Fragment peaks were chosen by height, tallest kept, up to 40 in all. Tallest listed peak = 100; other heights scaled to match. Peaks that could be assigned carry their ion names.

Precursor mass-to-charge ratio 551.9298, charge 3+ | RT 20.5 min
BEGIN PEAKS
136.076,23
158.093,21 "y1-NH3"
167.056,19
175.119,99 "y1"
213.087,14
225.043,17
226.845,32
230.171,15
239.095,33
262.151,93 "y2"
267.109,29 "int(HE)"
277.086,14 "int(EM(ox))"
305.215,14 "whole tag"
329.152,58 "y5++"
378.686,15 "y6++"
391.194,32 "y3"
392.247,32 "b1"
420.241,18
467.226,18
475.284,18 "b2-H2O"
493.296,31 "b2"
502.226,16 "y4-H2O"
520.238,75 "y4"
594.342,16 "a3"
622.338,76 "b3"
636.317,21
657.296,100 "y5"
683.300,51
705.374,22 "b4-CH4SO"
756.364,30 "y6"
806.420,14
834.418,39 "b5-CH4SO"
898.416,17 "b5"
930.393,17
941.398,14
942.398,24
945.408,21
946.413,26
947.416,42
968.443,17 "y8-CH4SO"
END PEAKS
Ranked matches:
  (tmtpro)-STEM(ox)EVHEESR (0.99)
Mods: a TMTpro tag on the N-terminus and oxidation on M4 | Molecular formula: C60[13C]7H109N17[15N]2O27S | Monoisotopic mass: 1652.7637 Da | Mass error: +2.4 ppm | Share of listed intensity explained: 67% | Cleavages seen: 9 of 10 | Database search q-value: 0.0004 | Species: Rattus norvegicus | Residues whose order the peaks leave open: M4-E5

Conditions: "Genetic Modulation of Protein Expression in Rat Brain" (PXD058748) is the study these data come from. The sample analysed here came from Rattus norvegicus. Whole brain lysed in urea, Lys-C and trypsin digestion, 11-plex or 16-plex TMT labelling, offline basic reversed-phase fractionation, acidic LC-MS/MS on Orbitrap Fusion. Experimental condition: material: whole brain. The protein sample was treated with trypsin for digestion. Recorded with HCD fragmentation (instrument: Orbitrap Fusion).